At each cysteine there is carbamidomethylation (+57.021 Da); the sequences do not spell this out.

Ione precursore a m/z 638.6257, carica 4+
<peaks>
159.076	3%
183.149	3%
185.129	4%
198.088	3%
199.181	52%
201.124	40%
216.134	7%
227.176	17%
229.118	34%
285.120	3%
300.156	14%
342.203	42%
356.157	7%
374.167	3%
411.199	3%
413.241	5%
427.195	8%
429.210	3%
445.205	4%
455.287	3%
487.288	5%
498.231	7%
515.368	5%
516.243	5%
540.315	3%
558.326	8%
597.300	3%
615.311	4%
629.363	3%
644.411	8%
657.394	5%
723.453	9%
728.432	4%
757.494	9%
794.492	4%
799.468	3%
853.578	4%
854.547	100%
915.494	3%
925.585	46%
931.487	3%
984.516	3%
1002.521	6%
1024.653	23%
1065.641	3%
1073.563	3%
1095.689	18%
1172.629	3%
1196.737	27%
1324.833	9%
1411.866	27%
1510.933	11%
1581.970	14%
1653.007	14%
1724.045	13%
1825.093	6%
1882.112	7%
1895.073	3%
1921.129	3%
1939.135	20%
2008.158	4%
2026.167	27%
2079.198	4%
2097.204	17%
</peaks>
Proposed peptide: LIDLASGGTAAAVSKTAVAPIERVKL
Confidence in the match: high
Could also be: none close
Mods: none | Monoisotopic mass: 2550.4745 Da | Error: -0.3 ppm | Share of listed intensity explained: 84%
Marked peaks:
<peaks>
159.076	3% "int(AS)"
183.149	3% "?"
185.129	4% "int(LA)"
198.088	3% "?"
199.181	52% "a2"
201.124	40% "int(ID-CO)"
216.134	7% "int(SK)"
227.176	17% "b2"
229.118	34% "int(ID)"
285.120	3% "?"
300.156	14% "int(DLA)"
342.203	42% "b3"
356.157	7% "?"
374.167	3% "?"
411.199	3% "?"
413.241	5% "int(IDLA)"
427.195	8% "?"
429.210	3% "?"
445.205	4% "?"
455.287	3% "b4"
487.288	5% "?"
498.231	7% "?"
515.368	5% "y4"
516.243	5% "?"
540.315	3% "?"
558.326	8% "?"
597.300	3% "?"
615.311	4% "?"
629.363	3% "?"
644.411	8% "y5"
657.394	5% "?"
723.453	9% "int(PIERVK)"
728.432	4% "?"
757.494	9% "y6"
794.492	4% "?"
799.468	3% "?"
853.578	4% "?"
854.547	100% "y7"
915.494	3% "?"
925.585	46% "y8"
931.487	3% "?"
984.516	3% "?"
1002.521	6% "?"
1024.653	23% "y9"
1065.641	3% "?"
1073.563	3% "?"
1095.689	18% "y10"
1172.629	3% "?"
1196.737	27% "y11"
1324.833	9% "y12"
1411.866	27% "y13"
1510.933	11% "y14"
1581.970	14% "y15"
1653.007	14% "y16"
1724.045	13% "y17"
1825.093	6% "y18"
1882.112	7% "y19"
1895.073	3% "?"
1921.129	3% "y20-H2O"
1939.135	20% "y20"
2008.158	4% "y21-H2O"
2026.167	27% "y21"
2079.198	4% "y22-H2O"
2097.204	17% "y22"
</peaks>

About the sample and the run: The sample is from Caenorhabditis elegans. The sample: strain: syp-4::ha(ie29); gfp::cosa-1(meIs8); genotype: HA-tagged SYP-4, GFP-tagged COSA-1; material: meiotic nuclei from germline; time: young adult (48 hours after L1); medium: peptone-enriched nematode growth medium with E. coli OP50; treatment: bait: anti-HA antibody (SYP-4::HA); extract: anti-HA immunoprecipitation, in-gel digestion. Digestion protease: chymotrypsin.